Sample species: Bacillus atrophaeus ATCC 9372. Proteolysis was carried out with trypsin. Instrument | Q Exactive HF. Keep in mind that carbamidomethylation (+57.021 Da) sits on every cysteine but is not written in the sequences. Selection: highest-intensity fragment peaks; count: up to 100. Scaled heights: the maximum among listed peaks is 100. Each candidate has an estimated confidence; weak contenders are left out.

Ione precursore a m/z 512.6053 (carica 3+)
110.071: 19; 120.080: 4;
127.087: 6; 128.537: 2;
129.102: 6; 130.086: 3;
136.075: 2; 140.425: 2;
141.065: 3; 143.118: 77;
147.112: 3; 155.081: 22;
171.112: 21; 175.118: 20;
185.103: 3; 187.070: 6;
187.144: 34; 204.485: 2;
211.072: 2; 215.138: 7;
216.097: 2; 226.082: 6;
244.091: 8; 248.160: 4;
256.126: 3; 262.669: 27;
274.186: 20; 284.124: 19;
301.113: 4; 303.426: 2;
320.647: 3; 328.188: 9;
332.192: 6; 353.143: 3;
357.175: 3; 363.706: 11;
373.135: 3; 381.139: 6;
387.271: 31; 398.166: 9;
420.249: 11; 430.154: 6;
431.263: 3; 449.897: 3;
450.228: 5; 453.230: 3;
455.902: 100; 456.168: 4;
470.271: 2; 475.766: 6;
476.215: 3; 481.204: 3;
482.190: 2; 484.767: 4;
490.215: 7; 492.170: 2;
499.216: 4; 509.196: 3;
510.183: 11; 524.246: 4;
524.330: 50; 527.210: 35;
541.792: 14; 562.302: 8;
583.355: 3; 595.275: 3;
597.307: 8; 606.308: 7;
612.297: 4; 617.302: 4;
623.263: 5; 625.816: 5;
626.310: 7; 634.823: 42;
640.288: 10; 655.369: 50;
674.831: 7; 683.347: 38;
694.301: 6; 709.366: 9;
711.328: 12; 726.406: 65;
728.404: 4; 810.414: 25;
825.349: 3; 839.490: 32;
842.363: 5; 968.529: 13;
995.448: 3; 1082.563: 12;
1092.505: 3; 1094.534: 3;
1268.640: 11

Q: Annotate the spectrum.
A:
175.118,y1
274.186,y2
387.271,y3
524.330,y4
262.669,y4²⁺
655.369,y5
328.188,y5²⁺
726.406,y6
363.706,y6²⁺
839.490,y7
420.249,y7²⁺
968.529,y8
484.767,y8²⁺
541.792,y9²⁺
606.308,y10²⁺
1268.640,y11
634.823,y11²⁺
683.347,y12²⁺
455.902,y12³⁺
171.112,b2
475.766,y8-H2O²⁺
597.307,y10-H2O²⁺
625.816,y11-H2O²⁺
626.310,y11-NH3²⁺
674.831,y12-NH3²⁺
995.448,b10-NH3
143.118,a2
127.087,internal PG-CO
155.081,internal PG
187.070,internal GE
216.097,internal EN-CO
226.082,internal EN-H2O
244.091,internal EN
284.124,internal PGE
301.113,internal GEN
357.175,internal NEL
373.135,internal ENE
398.166,internal PGEN
430.154,internal GENE
453.230,internal LAMH
527.210,internal PGENE
640.288,internal PGENEL
110.071,immonium H

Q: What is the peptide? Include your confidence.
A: AVPGENELAMHLVR
ID confidence: 99%
Probably mixed in: TLTFMVGGAK (2+, m/z 512.78): y1 147.112, b2 215.138, y4 332.192, y5 431.263, y6 562.302, y7 709.366, y8 810.414